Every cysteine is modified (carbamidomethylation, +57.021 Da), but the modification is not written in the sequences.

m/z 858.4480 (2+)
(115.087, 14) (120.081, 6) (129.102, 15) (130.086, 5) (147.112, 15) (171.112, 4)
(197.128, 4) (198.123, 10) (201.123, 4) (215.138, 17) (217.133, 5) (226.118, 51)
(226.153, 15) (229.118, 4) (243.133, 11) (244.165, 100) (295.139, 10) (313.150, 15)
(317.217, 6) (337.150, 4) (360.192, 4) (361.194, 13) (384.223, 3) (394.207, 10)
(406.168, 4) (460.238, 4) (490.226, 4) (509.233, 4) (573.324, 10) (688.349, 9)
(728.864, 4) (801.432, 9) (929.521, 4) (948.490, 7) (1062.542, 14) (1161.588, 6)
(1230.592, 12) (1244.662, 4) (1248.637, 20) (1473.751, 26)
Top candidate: none found
Observed mass: 1714.881 Da

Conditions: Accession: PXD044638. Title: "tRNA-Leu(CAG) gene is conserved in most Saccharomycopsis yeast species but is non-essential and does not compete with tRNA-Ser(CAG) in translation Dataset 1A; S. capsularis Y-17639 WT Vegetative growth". The origin of the sample is Saccharomycopsis capsularis. Recorded for this sample: strain: NRRL Y-17639; genotype: wild type; material: cells; medium: YPD agar; time: vegetative growth, 3 days. Protein digestion was performed with trypsin. Source instrument: Q Exactive. Fragments with a clear isotope pattern were recalculated as singly charged ions.